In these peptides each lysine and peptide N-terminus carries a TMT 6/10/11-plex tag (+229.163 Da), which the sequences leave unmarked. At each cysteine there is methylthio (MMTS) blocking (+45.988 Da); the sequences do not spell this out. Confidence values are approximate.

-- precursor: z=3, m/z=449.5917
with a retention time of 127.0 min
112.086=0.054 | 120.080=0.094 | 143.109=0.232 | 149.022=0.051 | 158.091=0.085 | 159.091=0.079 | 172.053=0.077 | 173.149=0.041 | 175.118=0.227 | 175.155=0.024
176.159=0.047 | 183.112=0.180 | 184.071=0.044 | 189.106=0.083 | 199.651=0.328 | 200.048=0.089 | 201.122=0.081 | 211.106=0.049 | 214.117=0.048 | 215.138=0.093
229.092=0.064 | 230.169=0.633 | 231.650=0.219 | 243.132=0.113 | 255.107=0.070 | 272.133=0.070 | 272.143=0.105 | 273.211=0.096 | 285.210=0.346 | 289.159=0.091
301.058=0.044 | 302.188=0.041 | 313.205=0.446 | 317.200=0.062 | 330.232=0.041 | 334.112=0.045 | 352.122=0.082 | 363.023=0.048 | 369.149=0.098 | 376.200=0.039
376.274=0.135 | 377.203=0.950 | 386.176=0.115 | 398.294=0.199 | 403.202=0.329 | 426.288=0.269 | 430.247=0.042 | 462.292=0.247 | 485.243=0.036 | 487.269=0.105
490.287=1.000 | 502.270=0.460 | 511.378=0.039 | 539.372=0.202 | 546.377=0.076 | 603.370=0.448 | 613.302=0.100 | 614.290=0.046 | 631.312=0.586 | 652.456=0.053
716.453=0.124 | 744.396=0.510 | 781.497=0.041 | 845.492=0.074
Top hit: M(ox)ILLEVNNR
Est. probability: 99%
Molecular formula: C55[13C]4H104N15[15N]O17S; Calculated monoisotopic mass: 1345.7591 Da; Bond coverage: 8 of 8; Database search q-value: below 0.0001; Measured neutral mass: 1345.753 Da
Fragment annotation: 175.118 y(1), 289.159 y(2), 403.202 y(3), 502.270 y(4), 631.312 y(5), 744.396 y(6), 377.203 b(1), 490.287 b(2), 603.370 b(3), 716.453 b(4), 845.492 b(5), 158.091 y(1)-NH3, 272.133 y(2)-NH3, 386.176 y(3)-NH3, 485.243 y(4)-NH3, 613.302 y(5)-H2O, 614.290 y(5)-NH3, 426.288 b(2)-CH4SO, 539.372 b(3)-CH4SO, 652.456 b(4)-CH4SO, 781.497 b(5)-CH4SO, 462.292 a(2), 214.117 internal VN, 215.138 internal LE-CO, 229.092 internal NN, 243.132 internal LE, 112.086 R-NH3 immonium, 230.169 cleaved tag

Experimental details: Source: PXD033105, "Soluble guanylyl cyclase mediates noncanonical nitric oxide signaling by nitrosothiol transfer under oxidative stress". The study's record names Mus musculus and Rattus norvegicus. The peptides come from proteins digested with trypsin. These spectra were measured on Q Exactive HF.